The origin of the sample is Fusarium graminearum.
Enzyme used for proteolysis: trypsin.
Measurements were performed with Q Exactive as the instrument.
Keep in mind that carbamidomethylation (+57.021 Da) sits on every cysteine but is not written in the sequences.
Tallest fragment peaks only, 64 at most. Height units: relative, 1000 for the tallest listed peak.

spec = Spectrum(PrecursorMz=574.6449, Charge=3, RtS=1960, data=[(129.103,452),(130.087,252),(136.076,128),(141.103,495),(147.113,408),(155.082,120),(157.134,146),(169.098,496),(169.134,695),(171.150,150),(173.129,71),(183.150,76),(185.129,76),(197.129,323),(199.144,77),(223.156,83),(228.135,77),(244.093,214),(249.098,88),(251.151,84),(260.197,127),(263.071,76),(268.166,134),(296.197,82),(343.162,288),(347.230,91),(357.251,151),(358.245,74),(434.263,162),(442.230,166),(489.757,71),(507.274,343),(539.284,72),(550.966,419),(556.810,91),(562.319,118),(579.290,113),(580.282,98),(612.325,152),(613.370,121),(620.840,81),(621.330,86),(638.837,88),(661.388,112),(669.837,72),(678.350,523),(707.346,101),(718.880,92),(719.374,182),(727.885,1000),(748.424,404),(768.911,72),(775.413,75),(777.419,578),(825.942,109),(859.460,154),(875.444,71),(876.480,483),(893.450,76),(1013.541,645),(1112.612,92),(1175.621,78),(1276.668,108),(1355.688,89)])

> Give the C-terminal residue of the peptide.
The residue is lysine (K).

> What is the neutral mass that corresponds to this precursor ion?
Neutral mass = 3 × (m/z − 1.00728) = 1720.913 Da.

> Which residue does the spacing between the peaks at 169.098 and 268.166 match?
The two peaks differ by 99.068; this matches valine (V), residue mass 99.068.

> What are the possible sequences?
APVVDQVHQSVQSSLK
Assignment confidence: high, 99%
Alternative assignments: none

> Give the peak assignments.
y1-H2O: 129.103
y1-NH3: 130.087
a2: 141.103
y1: 147.113
b2: 169.098
internal PV-CO: 169.134
internal VV-CO: 171.150
internal PV: 197.129
internal VV: 199.144
internal QV: 228.135
internal DQ: 244.093
y2: 260.197
b3: 268.166
internal PVV: 296.197
internal VDQ: 343.162
y3: 347.230
y4: 434.263
internal VVDQ: 442.230
y9(2+): 507.274
internal PVVDQ: 539.284
y15(3+): 550.966
y10(2+): 556.810
y5: 562.319
y11-NH3(2+): 612.325
y11(2+): 620.840
y6: 661.388
y12-NH3(2+): 669.837
y12(2+): 678.350
y13-H2O(2+): 718.880
y13-NH3(2+): 719.374
y13(2+): 727.885
y7: 748.424
y14-NH3(2+): 768.911
y14(2+): 777.419
y15(2+): 825.942
y8-NH3: 859.460
y8: 876.480
y9: 1013.541
y10: 1112.612
y12: 1355.688